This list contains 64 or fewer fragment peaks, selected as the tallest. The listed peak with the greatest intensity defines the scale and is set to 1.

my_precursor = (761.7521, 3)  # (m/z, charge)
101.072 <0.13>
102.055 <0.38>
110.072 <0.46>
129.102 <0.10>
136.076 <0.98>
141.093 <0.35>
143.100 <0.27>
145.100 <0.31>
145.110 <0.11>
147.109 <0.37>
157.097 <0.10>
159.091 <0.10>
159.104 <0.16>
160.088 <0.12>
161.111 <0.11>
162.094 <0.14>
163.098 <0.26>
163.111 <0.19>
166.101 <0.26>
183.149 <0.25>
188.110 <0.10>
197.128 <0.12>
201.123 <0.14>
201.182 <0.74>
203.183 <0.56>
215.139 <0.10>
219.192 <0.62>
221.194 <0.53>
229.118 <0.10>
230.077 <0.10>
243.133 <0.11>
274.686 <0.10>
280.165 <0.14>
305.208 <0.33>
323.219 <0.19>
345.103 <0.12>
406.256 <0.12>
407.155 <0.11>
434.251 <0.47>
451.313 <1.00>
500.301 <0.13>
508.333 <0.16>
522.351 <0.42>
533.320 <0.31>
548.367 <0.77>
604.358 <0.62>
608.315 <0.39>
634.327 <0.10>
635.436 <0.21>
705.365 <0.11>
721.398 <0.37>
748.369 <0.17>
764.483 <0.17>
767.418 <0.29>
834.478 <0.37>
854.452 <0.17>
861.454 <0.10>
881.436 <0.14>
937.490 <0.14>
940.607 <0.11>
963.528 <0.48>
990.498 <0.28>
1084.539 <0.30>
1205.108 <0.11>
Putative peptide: [+304.2054]-TSDILELNDDVELAK[+304.2054] (near certain)
PTMs: an iTRAQ 8-plex tag on the N-terminus and an iTRAQ 8-plex tag on K15; Formula: C85[13C]14H167N23[15N]2O35; Calculated mass: 2282.2467 Da; Error: -5.3 ppm; Bond coverage: 9 of 14
Peak annotations: 102.055: immonium E, 305.208: intact tag, 345.103: int(NDD), 406.256: b1, 451.313: y1, 522.351: y2, 608.315: b3, 635.436: y3, 721.398: b4, 764.483: y4, 834.478: b5, 963.528: b6

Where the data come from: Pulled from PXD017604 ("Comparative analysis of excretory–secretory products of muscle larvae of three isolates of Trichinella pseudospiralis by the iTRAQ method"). Sampled organism(s): Trichinella pseudospiralis. Recorded for this sample: material: excretory-secretory products of muscle larvae; time: muscle larva stage; isolates mixed: USA, Australia, Russia (2 channels each). The protease here was trypsin. Data acquired on Q Exactive.